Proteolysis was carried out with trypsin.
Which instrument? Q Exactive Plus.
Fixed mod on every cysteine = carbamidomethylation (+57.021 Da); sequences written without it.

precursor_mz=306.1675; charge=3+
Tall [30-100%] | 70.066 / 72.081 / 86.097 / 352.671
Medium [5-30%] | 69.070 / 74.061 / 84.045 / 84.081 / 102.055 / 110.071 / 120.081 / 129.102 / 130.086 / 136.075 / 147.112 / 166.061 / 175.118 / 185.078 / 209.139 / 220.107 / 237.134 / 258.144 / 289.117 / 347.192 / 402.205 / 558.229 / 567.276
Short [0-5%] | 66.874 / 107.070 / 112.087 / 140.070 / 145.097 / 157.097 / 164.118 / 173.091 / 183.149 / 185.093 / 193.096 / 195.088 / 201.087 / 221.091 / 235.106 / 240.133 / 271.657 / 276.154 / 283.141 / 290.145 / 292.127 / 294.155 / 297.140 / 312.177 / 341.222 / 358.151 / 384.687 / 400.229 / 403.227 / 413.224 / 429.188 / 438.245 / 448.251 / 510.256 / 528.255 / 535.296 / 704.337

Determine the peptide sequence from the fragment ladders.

Precursor: m/z 306.1675; charge: 3+; neutral mass: 915.481 Da.

y series from the C-terminal end, starting value H2O + H+ (19.018):
y1 147.112: +128.094 = K
y2 276.154: +129.042 = E
y3 347.192: +71.038 = A
y4 510.256: +163.064 = Y
y5 567.276: +57.020 = G
y6 704.337: +137.061 = H
From the last y ion up to MH+: 212.15 = a gap that could be L/I + V

That gives [212.15 Da]HGYAEK; these steps do not settle the rest.

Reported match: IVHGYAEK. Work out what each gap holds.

212.15 Da is IV, whose residues add up to 212.152.
Total: 915.481 Da calculated, 915.481 Da from the precursor.

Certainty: 0.99
Annotated peaks: 72.081 is immonium V; 74.061 is y1 2+; 84.045 is immonium E-H2O; 84.081 is immonium K-NH3; 86.097 is immonium L/I; 102.055 is immonium E; 110.071 is immonium H; 129.102 is y1-H2O; 130.086 is y1-NH3; 136.075 is immonium Y; 147.112 is y1; 173.091 is internal AE-CO; 193.096 is internal GY-CO; 195.088 is internal HG; 201.087 is internal AE; 209.139 is internal VH-CO; 221.091 is internal GY; 235.106 is internal YA; 237.134 is internal VH; 258.144 is y2-H2O; 276.154 is y2; 292.127 is internal GYA; 294.155 is internal VHG; 347.192 is y3; 352.671 is y6 2+; 358.151 is internal HGY; 402.205 is y7 2+; 429.188 is internal HGYA; 510.256 is y4; 567.276 is y5; 704.337 is y6